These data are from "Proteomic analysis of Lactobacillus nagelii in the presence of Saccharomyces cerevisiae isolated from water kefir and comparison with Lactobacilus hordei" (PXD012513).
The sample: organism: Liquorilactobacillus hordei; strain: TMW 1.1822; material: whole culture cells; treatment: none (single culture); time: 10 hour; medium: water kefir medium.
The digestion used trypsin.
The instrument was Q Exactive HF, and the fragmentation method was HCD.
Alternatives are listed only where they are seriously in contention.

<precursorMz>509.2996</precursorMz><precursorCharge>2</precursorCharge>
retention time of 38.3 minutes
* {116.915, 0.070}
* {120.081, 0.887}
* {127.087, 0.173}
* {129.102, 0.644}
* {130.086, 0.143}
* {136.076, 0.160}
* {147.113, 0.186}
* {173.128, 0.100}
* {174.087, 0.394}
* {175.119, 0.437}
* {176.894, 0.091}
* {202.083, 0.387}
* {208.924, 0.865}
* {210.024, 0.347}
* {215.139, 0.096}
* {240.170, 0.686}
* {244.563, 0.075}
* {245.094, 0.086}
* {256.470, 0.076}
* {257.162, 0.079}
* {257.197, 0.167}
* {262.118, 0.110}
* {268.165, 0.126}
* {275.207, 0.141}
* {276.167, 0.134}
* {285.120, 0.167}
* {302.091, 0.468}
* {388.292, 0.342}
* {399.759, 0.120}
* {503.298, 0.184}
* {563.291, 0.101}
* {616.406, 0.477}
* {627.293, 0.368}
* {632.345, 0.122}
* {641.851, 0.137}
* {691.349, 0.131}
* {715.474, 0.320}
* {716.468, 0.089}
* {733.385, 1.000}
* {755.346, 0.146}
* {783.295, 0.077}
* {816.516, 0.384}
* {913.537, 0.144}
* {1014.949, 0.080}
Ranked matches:
  NSTVIDLKK, probability 99%
Modified residues: none
Chemical formula: C44H80N12O15
Error: -1.9 ppm
Intensity explained: 34%
From protein: DNA-directed DNA polymerase (BSQ49_02875, A0A3Q8C8X5)
Protein's organism: Liquorilactobacillus hordei
Residues whose order the peaks leave open: N1-S2, I5-D6
Peaks accounted for:
- y1-18, 129.102
- y1-17, 130.086
- y1, 147.113
- a2, 174.087
- b2, 202.083
- y2-18, 257.197
- y2, 275.207
- b3-18, 285.120
- y3, 388.292
- y7-18^2, 399.759
- y5, 616.406
- y6, 715.474
- y7, 816.516